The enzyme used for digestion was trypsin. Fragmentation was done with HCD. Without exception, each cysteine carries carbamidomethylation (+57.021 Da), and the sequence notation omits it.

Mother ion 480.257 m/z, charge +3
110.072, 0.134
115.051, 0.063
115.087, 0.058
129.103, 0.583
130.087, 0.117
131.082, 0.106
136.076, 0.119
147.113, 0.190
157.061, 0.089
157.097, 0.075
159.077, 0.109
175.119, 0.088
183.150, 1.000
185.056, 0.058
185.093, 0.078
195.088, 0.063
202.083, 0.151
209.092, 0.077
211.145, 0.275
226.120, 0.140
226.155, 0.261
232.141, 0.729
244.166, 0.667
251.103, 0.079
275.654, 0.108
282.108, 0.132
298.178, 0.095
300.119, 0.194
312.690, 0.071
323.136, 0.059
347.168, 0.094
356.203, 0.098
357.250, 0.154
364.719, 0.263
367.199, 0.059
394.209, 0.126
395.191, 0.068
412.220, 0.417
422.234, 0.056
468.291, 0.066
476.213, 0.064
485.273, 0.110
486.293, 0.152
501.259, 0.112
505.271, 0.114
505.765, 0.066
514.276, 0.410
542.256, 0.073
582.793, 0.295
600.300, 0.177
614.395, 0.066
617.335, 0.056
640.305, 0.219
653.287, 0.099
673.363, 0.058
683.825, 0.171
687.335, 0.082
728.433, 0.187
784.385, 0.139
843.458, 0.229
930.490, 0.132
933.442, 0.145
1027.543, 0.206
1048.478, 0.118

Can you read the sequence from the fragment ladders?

The precursor at m/z 480.257 with charge 3+ has a neutral mass of 1437.749 Da.

y ladder, starting at 19.018 for water plus a proton, read from the C-terminus:
y1 147.113: +128.095 = K
y2 244.166: +97.053 = P
y3 357.250: +113.084 = L/I
y4 486.293: +129.043 = E
y6 728.433: +242.140 = tentatively E + L/I, or K + N, order unknown
y7 843.458: +115.025 = D
y8 930.490: +87.032 = S
y9 1027.543: +97.053 = P
From the end of the y ladder to the whole peptide (MH+): 411.21 = unidentified residues

b series, read from the N-terminus, beginning at a proton (1.007):
b2 211.145: +210.138 = tentatively L/I + P, order unknown
b3 298.178: +87.033 = S
b4 412.220: +114.042 = N

Putting the steps together: [210.138]SNPSD[242.140]ELPK. This is not a full sequence. L = Leu or Ile.

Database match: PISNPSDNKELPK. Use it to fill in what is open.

The gap of 210.138 is PI, calculated 210.137.
The gap of 242.140 is NK, calculated 242.138.
Whole peptide: calculated 1437.746 Da, measured 1437.749.

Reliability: 99%
Peaks accounted for: 129.103 y1-H2O; 130.087 y1-NH3; 147.113 y1; 157.097 internal PS-CO; 183.150 a2; 185.093 internal PS; 202.083 internal SN; 211.145 b2; 226.155 y2-H2O; 244.166 y2; 282.108 internal PSD-H2O; 298.178 b3; 300.119 internal PSD; 356.203 y6-NH3++; 357.250 y3; 364.719 y6++; 394.209 b4-H2O; 395.191 b4-NH3; 412.220 b4; 422.234 y7++; 485.273 internal NKEL; 486.293 y4; 505.271 y9-H2O++; 505.765 y9-NH3++; 514.276 y9++; 542.256 internal PSDNK; 728.433 y6; 843.458 y7; 930.490 y8; 1027.543 y9